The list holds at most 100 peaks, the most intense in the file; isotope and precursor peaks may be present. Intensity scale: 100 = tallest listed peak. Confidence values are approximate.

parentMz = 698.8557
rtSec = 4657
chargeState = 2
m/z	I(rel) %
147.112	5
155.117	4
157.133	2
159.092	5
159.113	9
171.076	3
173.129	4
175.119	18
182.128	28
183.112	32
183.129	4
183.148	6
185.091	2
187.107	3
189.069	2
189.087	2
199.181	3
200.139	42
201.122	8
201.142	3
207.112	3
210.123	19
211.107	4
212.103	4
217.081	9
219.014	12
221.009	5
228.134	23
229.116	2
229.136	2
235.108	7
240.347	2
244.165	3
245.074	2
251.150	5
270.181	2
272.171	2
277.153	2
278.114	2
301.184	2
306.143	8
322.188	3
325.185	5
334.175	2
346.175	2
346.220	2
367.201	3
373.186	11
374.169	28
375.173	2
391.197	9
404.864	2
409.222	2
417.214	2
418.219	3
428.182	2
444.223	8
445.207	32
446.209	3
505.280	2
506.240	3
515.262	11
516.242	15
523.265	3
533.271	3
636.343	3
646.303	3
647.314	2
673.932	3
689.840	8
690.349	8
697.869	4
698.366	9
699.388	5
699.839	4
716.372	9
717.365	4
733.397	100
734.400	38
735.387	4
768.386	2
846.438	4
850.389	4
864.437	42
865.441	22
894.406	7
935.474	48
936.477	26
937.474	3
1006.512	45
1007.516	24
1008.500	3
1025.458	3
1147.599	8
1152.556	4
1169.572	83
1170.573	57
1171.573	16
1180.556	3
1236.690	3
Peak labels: 175.119 is y1, 322.188 is y2, 409.222 is y3, 523.265 is y4, 636.343 is y5, 733.397 is y6, 367.201 is y6(2+), 864.437 is y7, 935.474 is y8, 1006.512 is y9, 1169.572 is y10, 228.134 is b2, 391.197 is b3, 533.271 is b5, 506.240 is y4-17, 716.372 is y6-17, 1152.556 is y10-17, 210.123 is b2-18, 211.107 is b2-17, 373.186 is b3-18, 374.169 is b3-17, 444.223 is b4-18, 445.207 is b4-17, 515.262 is b5-18, 516.242 is b5-17, 646.303 is b6-18, 200.139 is a2, 505.280 is a5, 207.112 is int. YA-28, 235.108 is int. YA, 306.143 is int. YAA, 325.185 is int. PIN, 334.175 is int. VYA, 201.142 is a2+i, 229.136 is b2+i, 375.173 is b3-17+i, 446.209 is b4-17+i, 734.400 is y6+i, 865.441 is y7+i, 936.477 is y8+i, 937.474 is y8+2i, 1007.516 is y9+i, 1170.573 is y10+i, 1171.573 is y10+2i
Proposed peptide: QVYAAMPINSFR
How sure: secure, 99%
Modifications: none
Molecular formula: C63H97N17O17S
Intensity explained: 74%
Order taken from the database: Q1-V2

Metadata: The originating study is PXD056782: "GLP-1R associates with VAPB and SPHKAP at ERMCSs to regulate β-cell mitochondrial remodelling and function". Sample from Rattus norvegicus. Experimental condition: material: beta cell line (insulinoma cells); extract: anti-FLAG co-immunoprecipitate, on-bead tryptic digest. The protease used was trypsin. Peptides were fragmented with HCD and the spectra were recorded on Q Exactive.